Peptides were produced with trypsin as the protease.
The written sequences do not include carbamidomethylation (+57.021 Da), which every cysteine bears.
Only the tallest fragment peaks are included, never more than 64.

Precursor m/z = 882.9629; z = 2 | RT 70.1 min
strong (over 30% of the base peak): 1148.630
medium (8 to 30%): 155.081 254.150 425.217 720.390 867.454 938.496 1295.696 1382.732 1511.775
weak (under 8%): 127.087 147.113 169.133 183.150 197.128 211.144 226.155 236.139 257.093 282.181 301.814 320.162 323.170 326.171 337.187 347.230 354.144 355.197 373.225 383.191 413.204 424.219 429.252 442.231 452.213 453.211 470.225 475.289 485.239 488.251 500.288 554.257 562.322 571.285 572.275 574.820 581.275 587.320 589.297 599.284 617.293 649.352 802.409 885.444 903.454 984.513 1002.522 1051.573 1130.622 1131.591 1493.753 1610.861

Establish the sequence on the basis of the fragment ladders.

The neutral mass of the precursor (m/z 882.9629, 2+) is 1763.911 Da.

With water plus a proton (19.018) as the starting point, the y ladder from the C-terminus reads:
y1 147.113: +128.095 = K
y3 347.230: +200.117 = maybe L/I + S, or T + V; order not shown
y4 475.289: +128.059 = Q
y5 562.322: +87.033 = S
y6 649.352: +87.030 = S
y7 720.390: +71.038 = A
y8 867.454: +147.064 = F
y9 938.496: +71.042 = A
y10 1051.573: +113.077 = L/I
y11 1148.630: +97.057 = P
y12 1295.696: +147.066 = F
y13 1382.732: +87.036 = S
y14 1511.775: +129.043 = E
y15 1610.861: +99.086 = V
Taking the last y ion from MH+ leaves 154.06 = maybe G + P; order not shown

The b series is read from the N-terminus and starts from a proton (1.007):
b2 155.081: +154.074 = maybe G + P; order not shown
b3 254.150: +99.069 = V
b4 383.191: +129.041 = E
b5 470.225: +87.034 = S
b6 617.293: +147.068 = F

That gives [154.074 Da]VESFPLAFASSQ[200.117 Da]K; these steps do not settle the rest. L = Leu or Ile.

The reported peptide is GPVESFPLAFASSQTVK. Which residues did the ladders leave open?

154.074 = GP (calculated 154.074)
200.117 = TV (calculated 200.116)
Peptide mass: 1763.909 Da (calculated).

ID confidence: high, 99%
Fragment assignments: 127.087 = a2; 147.113 = y1; 155.081 = b2; 169.133 = internal PV-CO; 183.150 = internal PL-CO; 197.128 = internal PV; 211.144 = internal PL; 226.155 = a3; 236.139 = b3-H2O; 254.150 = b3; 282.181 = internal PLA; 326.171 = internal PVE; 347.230 = y3; 355.197 = a4; 383.191 = b4; 413.204 = internal PVES; 429.252 = internal FPLA; 442.231 = a5; 452.213 = b5-H2O; 470.225 = b5; 475.289 = y4; 500.288 = internal PLAFA; 562.322 = y5; 574.820 = y11 2+; 587.320 = internal PLAFAS; 589.297 = a6; 599.284 = b6-H2O; 617.293 = b6; 649.352 = y6; 720.390 = y7; 867.454 = y8; 938.496 = y9; 1051.573 = y10; 1130.622 = y11-H2O; 1148.630 = y11; 1295.696 = y12; 1382.732 = y13; 1493.753 = y14-H2O; 1511.775 = y14; 1610.861 = y15